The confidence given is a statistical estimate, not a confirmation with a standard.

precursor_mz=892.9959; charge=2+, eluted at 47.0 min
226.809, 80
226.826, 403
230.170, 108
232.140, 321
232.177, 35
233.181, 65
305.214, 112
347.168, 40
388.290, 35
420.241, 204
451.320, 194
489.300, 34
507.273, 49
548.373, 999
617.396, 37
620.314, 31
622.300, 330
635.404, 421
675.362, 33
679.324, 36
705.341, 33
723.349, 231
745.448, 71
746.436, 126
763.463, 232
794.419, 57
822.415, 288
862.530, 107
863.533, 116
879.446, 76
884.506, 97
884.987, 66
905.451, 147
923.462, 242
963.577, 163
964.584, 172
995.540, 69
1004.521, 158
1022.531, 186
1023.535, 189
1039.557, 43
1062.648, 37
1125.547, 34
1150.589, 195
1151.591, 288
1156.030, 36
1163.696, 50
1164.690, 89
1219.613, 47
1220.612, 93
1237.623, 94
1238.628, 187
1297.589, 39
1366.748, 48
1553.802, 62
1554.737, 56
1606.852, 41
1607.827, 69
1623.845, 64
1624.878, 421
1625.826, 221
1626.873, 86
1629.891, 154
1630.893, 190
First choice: [TMTpro]-DSDTVTVQSPK[TMTpro]
Match confidence: 99%
Modified residues: a TMTpro tag on the N-terminus and a TMTpro tag on K11
Formula: C64[13C]14H131N15[15N]4O27
Monoisotopic mass: 1783.9813 Da
Precursor error: -2.3 ppm
Backbone bonds with an ion: 10 of 10
Source protein: Transcription elongation factor GreA (greA, Q6ML22)
Residues: 139-149
Organism: Bdellovibrio bacteriovorus
Residues whose order the peaks leave open: none
Peak labels: 305.214 -> whole tag; 420.241 -> b1; 451.320 -> y1; 507.273 -> b2; 548.373 -> y2; 617.396 -> y3-H2O; 622.300 -> b3; 635.404 -> y3; 705.341 -> b4-H2O; 723.349 -> b4; 745.448 -> y4-H2O; 746.436 -> y4-NH3; 763.463 -> y4; 794.419 -> a5; 822.415 -> b5; 862.530 -> y5; 863.533 -> y5 M+1; 905.451 -> b6-H2O; 923.462 -> b6; 963.577 -> y6; 964.584 -> y6 M+1; 1004.521 -> b7-H2O; 1022.531 -> b7; 1023.535 -> b7 M+1; 1062.648 -> y7; 1150.589 -> b8; 1163.696 -> y8; 1219.613 -> b9-H2O; 1237.623 -> b9

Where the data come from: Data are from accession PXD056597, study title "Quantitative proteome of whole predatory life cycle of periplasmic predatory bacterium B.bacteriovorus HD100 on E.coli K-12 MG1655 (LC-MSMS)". The sample is from Bdellovibrio bacteriovorus HD100. Sample conditions: strain: HD100 and K-12 MG1655; material: cell pellet; genotype: wild type; medium: Ca/HEPES buffer. Proteins were digested with trypsin. For these measurements the instrument was Orbitrap Fusion Lumos.